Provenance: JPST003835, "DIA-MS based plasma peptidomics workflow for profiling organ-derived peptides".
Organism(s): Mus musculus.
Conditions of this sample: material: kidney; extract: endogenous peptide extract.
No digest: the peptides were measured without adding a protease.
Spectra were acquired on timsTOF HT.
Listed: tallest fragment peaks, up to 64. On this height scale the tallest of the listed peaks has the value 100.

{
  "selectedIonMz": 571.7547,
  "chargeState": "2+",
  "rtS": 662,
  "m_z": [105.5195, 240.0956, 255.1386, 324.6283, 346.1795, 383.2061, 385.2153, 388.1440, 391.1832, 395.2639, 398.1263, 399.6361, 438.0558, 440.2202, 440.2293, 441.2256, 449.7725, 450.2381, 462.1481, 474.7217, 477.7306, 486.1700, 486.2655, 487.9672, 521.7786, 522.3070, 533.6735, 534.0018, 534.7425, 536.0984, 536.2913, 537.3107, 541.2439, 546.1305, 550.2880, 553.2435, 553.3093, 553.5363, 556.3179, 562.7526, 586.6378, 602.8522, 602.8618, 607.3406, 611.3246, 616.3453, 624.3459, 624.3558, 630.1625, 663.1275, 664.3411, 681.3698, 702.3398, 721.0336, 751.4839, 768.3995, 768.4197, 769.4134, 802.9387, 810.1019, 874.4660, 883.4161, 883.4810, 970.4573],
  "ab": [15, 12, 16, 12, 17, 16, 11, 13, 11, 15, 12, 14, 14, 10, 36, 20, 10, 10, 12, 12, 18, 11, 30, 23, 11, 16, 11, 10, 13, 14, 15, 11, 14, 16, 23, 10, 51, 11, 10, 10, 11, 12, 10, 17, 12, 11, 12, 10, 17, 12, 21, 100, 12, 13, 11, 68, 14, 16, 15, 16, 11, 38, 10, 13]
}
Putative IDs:
* GDSDSGALGQHV 99%
PTMs: none; Matched intensity: 37%; Bonds covered: 8 of 11; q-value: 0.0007; Protein match: Septin-2 (Septin2, P42208); Residues: 350-361
Matched peaks: 383.2061 = y3 | 440.2293 = y4 | 553.3093 = y5 | 624.3459 = y6 | 681.3698 = y7 | 768.3995 = y8 | 883.4161 = y9 | 970.4573 = y10 | 462.1481 = b5 | 536.2913 = y5-NH3 | 664.3411 = y7-NH3 | 534.7425 = y11-NH3++ | 562.7526 = precursor-H2O++